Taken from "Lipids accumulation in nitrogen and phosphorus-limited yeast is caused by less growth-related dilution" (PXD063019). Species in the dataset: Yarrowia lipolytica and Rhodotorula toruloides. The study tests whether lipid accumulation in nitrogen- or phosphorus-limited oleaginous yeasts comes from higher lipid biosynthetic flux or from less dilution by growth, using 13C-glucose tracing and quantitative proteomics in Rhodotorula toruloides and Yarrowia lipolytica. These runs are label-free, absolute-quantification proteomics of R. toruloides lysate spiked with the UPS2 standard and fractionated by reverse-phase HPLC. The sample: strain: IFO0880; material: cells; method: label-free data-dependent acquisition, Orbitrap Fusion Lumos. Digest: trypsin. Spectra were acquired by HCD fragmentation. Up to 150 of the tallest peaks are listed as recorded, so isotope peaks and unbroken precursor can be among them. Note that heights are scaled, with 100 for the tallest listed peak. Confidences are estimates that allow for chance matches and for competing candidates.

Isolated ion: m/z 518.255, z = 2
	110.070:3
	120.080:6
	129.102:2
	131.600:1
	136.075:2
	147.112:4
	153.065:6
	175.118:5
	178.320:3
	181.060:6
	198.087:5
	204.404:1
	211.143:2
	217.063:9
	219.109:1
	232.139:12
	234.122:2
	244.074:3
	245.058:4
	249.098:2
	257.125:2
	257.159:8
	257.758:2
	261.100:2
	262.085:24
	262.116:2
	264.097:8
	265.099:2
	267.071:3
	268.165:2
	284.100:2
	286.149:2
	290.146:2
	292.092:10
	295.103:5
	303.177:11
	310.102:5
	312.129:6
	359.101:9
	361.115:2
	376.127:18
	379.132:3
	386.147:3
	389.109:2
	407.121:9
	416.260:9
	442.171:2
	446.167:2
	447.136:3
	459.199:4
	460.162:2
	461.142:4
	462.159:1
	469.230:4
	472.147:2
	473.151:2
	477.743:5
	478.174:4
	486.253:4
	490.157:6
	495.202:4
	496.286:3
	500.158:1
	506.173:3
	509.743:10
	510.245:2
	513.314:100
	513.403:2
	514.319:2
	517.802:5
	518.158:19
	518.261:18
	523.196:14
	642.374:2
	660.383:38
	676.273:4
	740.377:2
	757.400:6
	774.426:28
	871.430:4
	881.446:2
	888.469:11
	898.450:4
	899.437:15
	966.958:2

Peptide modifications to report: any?
Yes, this peptide carries oxidation on M1.

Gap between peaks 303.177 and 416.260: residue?
The gap is 113.083, which matches leucine or isoleucine (L/I), residue mass 113.084.

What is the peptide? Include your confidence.
* M[Oxidation]NNFPLAGR (prob. 0.99)

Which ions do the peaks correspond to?
Imm-F = 120.080, y1 = 175.118, b2-CH4SO = 198.087, int PL = 211.143, y2 = 232.139, int NF-CO = 234.122, b2-H2O = 244.074, b2-NH3 = 245.058, y5++ = 257.159, b2 = 262.085, int NF = 262.116, y3-NH3 = 286.149, y3 = 303.177, b3-CH4SO = 312.129, b3-NH3 = 359.101, b3 = 376.127, y4 = 416.260, b4-CH4SO = 459.199, prec-CH4SO++ = 486.253, a4 = 495.202, y5-NH3 = 496.286, b4-NH3 = 506.173, prec-NH3++ = 509.743, prec-NH3++ isotope = 510.245, y5 = 513.314, y5 isotope = 514.319, b4 = 523.196, y6 = 660.383, y7-NH3 = 757.400, y7 = 774.426, y8-NH3 = 871.430, y8 = 888.469

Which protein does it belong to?
RHTO0S04e06898g1_1 (RHTO0S_04e06898g, A0A061APQ8, Rhodotorula toruloides), residues 333 to 341 (shared; other genes: 2).

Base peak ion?
What appears at m/z 513.314 is y5, namely the last 5 residues (PLAGR), charge 1+.

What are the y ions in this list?
y1, y2, y3, y4, y5, y6, y7 and y8.